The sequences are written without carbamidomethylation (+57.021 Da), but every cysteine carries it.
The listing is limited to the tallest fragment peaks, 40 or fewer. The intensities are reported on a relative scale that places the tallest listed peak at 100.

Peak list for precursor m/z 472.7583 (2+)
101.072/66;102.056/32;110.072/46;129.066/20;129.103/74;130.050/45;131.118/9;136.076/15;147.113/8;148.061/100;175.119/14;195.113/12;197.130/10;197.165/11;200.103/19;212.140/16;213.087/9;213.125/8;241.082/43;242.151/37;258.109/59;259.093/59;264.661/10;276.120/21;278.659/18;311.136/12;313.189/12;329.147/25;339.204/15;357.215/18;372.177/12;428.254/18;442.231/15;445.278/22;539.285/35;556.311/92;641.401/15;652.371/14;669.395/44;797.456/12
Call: KVEAQLQE (confidence 0.99)
PTMs: none
Formula: C40H69N11O15
Precursor error: +4.9 ppm
Matched intensity: 71%
Bonds covered: 5 of 7
Organism: Homo sapiens
Order taken from the database: K1-E3
Assigned peaks:
immonium Q	101.072
immonium E	102.056
y1-H2O	130.050
y1	148.061
internal AQ	200.103
internal QL	242.151
y2-H2O	258.109
y2-NH3	259.093
y2	276.120
b5++	278.659
internal EAQ-H2O	311.136
internal AQL	313.189
internal EAQ	329.147
b3-H2O	339.204
b3	357.215
y3-NH3	372.177
b4	428.254
internal EAQL	442.231
b5-NH3	539.285
b5	556.311
a6	641.401
b6-NH3	652.371
b6	669.395
b7	797.456

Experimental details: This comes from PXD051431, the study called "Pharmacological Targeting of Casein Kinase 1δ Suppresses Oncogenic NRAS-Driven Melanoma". The sample analysed here came from Homo sapiens. The sample: strain: SK-MEL-103; material: cells; treatment: bait: FLAG-S-NRAS Q61R; extract: tandem affinity purification (anti-FLAG then S-protein). Protease: trypsin. For these measurements the instrument was Q Exactive and fragmentation was done by HCD.